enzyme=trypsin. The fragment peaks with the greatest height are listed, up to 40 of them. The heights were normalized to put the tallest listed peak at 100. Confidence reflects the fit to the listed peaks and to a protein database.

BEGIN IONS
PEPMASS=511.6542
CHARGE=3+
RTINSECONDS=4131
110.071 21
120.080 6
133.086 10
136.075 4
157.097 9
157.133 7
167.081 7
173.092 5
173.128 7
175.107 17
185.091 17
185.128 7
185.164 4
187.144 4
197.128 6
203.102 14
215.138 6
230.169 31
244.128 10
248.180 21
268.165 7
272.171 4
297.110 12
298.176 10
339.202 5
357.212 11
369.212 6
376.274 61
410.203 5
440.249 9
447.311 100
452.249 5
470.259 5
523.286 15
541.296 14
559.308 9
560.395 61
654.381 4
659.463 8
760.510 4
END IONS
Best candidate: TTLTAAITTVLAK[TMT6plex] 99%
Formula: C66[13C]4H126N15[15N]O21 | Monoisotopic mass: 1531.9388 Da | Error: +1.3 ppm | Cleavages seen: 7 of 12 | Measured neutral mass: 1531.941 Da | Residues the ladder does not order: L3-A6, I7-T8
Fragment matches:
int(AI-28)	157.133
int(TA)	173.092
a2	175.107
b2-18	185.091
int(AI)	185.128
int(TL-28)	187.144
int(TL-18)	197.128
b2	203.102
int(TL)	215.138
whole tag	230.169
int(TAA)	244.128
b3-18	298.176
int(LTAA)	357.212
y1	376.274
y2	447.311
b5-18	470.259
b6-18	541.296
b6	559.308
y3	560.395
b7-18	654.381
y4	659.463
y5	760.510